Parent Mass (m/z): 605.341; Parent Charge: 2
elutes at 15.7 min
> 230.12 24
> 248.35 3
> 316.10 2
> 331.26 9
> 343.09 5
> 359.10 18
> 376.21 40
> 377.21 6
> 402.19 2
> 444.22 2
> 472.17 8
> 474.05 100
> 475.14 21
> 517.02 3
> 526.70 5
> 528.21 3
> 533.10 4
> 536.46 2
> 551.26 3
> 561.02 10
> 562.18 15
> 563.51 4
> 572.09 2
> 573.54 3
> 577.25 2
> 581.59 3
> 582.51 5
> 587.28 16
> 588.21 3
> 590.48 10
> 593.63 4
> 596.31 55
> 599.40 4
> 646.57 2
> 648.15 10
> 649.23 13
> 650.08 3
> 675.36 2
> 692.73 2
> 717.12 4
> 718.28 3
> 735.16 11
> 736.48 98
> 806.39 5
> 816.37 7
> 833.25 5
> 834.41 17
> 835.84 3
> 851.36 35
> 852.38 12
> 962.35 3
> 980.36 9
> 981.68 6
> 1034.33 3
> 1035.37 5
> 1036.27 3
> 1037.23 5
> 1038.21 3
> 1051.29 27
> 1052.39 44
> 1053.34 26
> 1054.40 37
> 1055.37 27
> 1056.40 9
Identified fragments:
  376.21 y1 +K[+229.1629]
  475.14 y2 +V
  562.18 y3 +S
  649.23 y4 +S
  736.48 y5 +S
  851.36 y6 +D
  359.10 b1 +[+229.1629]-E
  474.05 b2 +D
  561.02 b3 +S
  648.15 b4 +S
  735.16 b5 +S
  833.25 y6-18
  717.12 b5-18
  816.37 b6-18
  533.10 a3
  596.31 p-18^2+
  377.21 y1 13C
  650.08 y4 13C
  852.38 y6 13C
Suggested sequence: [+229.1629]-EDSSSVK[+229.1629]
P(correct): 0.99
Elemental formula: C45[13C]8H90N10[15N]2O19 | Theoretical neutral mass: 1208.6654 Da | Bond coverage: 6 of 6 | Source protein: Synergin gamma (Synrg, Q5SV85) | Residues: 797-803 | Organism: Mus musculus | Measured neutral mass: 1208.667 Da

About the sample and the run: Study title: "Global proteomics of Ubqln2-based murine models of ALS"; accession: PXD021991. Species in the dataset: Homo sapiens and Mus musculus. The study asks how loss or mutation of the proteasome shuttle UBQLN2, linked to familial ALS/FTD, changes the proteome of mouse neural tissue. This dataset is one TMT10-plex of hippocampus from Ubqln2 knockout and wild-type littermate male mice. It was split into 12 high-pH reversed-phase fractions, each analysed by SPS-MS3. Conditions of this sample: material: hippocampus; tmt channels: Ubqln2 knockout and wild type littermates mixed; method: TMT10-plex SPS-MS3, Orbitrap Fusion; fraction: 7. The proteins were cleaved with trypsin. For these spectra the fragmentation method was CID. Fragment m/z values are accurate only to about 0.5.